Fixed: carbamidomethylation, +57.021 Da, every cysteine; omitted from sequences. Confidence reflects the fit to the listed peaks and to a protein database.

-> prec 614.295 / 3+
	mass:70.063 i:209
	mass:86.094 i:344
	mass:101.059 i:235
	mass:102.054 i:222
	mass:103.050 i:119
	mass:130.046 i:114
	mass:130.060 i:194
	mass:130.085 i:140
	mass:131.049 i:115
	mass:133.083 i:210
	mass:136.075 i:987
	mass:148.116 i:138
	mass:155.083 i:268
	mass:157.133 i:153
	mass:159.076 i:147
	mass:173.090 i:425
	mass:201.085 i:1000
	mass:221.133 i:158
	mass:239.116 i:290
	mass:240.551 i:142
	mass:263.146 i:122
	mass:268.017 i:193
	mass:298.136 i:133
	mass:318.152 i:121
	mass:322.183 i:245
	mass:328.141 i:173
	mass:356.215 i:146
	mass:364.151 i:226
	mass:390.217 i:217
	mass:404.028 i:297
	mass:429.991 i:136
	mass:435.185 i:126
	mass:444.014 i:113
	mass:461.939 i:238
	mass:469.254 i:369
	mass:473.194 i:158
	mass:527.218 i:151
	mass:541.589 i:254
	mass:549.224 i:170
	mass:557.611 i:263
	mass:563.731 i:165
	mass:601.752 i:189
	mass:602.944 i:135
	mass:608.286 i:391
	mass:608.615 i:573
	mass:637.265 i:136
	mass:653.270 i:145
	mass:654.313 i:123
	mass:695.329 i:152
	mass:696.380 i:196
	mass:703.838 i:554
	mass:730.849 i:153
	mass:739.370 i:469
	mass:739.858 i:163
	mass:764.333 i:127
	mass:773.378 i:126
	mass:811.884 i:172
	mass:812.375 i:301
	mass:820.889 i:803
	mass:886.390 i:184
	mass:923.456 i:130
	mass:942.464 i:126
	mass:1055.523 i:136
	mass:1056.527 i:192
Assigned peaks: y2 = 322.18; y3 = 469.25; y6 = 696.38; y10 = 1055.52; y12²⁺ = 654.31; y13²⁺ = 703.84; y14²⁺ = 739.37; y15²⁺ = 820.89; b2 = 201.09; b3 = 364.15; b4 = 435.19; b12²⁺ = 601.75; b13²⁺ = 637.27; y7-H2O²⁺ = 390.22; y9-H2O = 923.46; y13-NH3²⁺ = 695.33; y14-NH3²⁺ = 730.85; y15-H2O²⁺ = 811.88; y15-NH3²⁺ = 812.38; a2 = 173.09; parent-H2O³⁺ = 608.29; parent-NH3³⁺ = 608.62; int. GT = 159.08; imm. E = 102.05; imm. Y = 136.08
ID: AEYAVDHNSGTGAVFFR
Match confidence: confident, 99%
Modifications: none | Formula: C82H117N23O26 | Theoretical neutral mass: 1839.8540 Da | Explained intensity: 55% | Precursor neutral mass: 1839.863 Da | Order not fixed by the main ion series: A1-E2, D6-H7, N8-T11, F16-R17

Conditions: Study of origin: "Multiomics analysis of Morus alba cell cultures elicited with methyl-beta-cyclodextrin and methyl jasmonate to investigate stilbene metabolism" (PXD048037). Source species: Morus alba. Conditions of this sample: material: suspension culture cells; extract: total protein, phenol extraction, tryptic digest. The digesting enzyme was trypsin. Measured on 6550 iFunnel Q-TOF LC/MS (CID).